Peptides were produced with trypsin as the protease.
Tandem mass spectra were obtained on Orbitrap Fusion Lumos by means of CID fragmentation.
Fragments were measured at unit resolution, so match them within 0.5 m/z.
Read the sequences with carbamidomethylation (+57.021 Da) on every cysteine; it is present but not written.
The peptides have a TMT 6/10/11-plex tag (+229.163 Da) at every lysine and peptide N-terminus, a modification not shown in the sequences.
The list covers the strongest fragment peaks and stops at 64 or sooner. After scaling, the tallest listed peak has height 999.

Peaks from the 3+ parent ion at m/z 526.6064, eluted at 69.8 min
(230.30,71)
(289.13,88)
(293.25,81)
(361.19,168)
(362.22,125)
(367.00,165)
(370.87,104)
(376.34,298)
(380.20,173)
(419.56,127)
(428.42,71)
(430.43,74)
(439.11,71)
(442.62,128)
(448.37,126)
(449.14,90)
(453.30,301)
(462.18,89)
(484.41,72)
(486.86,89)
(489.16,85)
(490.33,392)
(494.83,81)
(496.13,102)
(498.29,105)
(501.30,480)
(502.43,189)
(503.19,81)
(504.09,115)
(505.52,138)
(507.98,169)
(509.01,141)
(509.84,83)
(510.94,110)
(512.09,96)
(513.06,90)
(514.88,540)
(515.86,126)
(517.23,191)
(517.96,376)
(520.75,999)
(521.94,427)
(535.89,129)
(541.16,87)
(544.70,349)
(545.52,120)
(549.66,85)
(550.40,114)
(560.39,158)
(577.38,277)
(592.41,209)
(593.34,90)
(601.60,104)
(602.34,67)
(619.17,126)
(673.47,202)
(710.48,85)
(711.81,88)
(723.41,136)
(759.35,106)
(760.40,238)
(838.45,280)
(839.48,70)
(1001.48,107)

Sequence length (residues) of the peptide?
9 amino acid residues.

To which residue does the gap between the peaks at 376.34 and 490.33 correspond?
Peak-to-peak difference 113.99; matches asparagine (N), residue mass 114.04.

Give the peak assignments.
precursor-H2O+++ (520.75), b6++ (501.30), y2 (490.33), b7++ (544.70), y1 (376.34), b5 (838.45), y3 (577.38), b3 (592.41), y3-NH3 (560.39), b4 (723.41), b7-H2O++ (535.89), b6 (1001.48), y4++ (370.87), b3 M+1 (593.34), y5++ (428.42), b5 M+1 (839.48)

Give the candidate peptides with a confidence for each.
QYAMDYSNK
Match probability: 99%

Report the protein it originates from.
Interferon-induced protein with tetratricopeptide repeats 3 (IFIT3, O14879), residues 312 to 320.